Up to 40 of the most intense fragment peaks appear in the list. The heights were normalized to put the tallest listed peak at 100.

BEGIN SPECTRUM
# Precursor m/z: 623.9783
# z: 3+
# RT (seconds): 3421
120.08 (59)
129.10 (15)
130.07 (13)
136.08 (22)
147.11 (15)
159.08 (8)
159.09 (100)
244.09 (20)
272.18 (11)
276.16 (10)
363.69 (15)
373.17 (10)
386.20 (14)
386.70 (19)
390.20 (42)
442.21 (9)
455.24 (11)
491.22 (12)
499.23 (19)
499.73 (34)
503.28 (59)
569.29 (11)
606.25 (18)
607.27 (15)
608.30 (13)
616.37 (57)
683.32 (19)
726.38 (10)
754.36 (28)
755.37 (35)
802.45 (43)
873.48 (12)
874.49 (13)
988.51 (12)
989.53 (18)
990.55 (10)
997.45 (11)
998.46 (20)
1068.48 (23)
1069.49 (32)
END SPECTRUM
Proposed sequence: FGLHNGGAQDAWLLNEK
Confidence: confident, 99%
Mods: none
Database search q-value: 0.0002
From protein: DNA, SC005 (AO090005001347, Q2UQ90)
Neutral mass: 1868.913 Da
Residues the ladder does not order: F1-H4
Matched peaks: 120.08 -> immonium F | 129.10 -> y(1)-H2O | 130.07 -> y(2)-NH3++ | 147.11 -> y(1) | 159.09 -> immonium W | 244.09 -> QD internal | 276.16 -> y(2) | 373.17 -> y(3)-NH3 | 390.20 -> y(3) | 455.24 -> b(4) | 499.23 -> b(10)++ | 503.28 -> y(4) | 569.29 -> b(5) | 608.30 -> b(6)-H2O | 616.37 -> y(5) | 683.32 -> b(7) | 754.36 -> b(8) | 802.45 -> y(6) | 873.48 -> y(7) | 874.49 -> y(7) isotope | 988.51 -> y(8) | 997.45 -> b(10) | 1068.48 -> b(11)

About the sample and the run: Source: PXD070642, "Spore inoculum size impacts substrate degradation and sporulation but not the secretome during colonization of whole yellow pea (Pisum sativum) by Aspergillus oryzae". The study's record names Lathyrus oleraceus and Aspergillus oryzae RIB40. Aqueous extracts of colonized peas; SDC lysis, TCEP/CAA reduction-alkylation, Lys-C/trypsin digestion, C18 cleanup; nanoLC C18 85 min gradient, Orbitrap Exploris 480 DDA HCD, technical triplicates. Recorded for this sample: material: aqueous extract of colonized pea; time: 7 days; medium: whole yellow pea (solid-state fermentation). Proteins were digested with trypsin. These spectra were measured on Orbitrap Exploris 480.